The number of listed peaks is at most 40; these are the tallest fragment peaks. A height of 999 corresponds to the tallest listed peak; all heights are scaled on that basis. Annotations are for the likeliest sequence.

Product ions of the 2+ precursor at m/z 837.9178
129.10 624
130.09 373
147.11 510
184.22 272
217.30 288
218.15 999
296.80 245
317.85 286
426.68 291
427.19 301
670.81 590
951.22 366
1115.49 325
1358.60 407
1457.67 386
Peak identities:
147.11  y1 +K
218.15  y2 +A
1115.49  b10
1358.60  b13 +AAT
1457.67  b14 +V
129.10  y1-H2O
130.09  y1-NH3
670.81  b13-H2O++
Plausible peptides:
1. SAGNEELREEAATVAK [very likely]
Molecular formula: C68H115N21O28; Theoretical neutral mass: 1673.8220 Da; Precursor mass error: -0.6 ppm; Intensity explained: 67%; Protein's organism: Aspergillus brasiliensis; Stretches of unproven order: S1-E10, A11-T13

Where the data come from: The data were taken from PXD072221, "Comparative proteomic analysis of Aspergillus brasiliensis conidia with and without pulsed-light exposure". The sample analysed here came from Aspergillus brasiliensis CBS 101740. Experimental condition: strain: CBS 101740; material: conidia; treatment: pulsed light; dose: 1.24 J/cm2. Enzyme used for proteolysis: trypsin. Acquired on Q Exactive HF.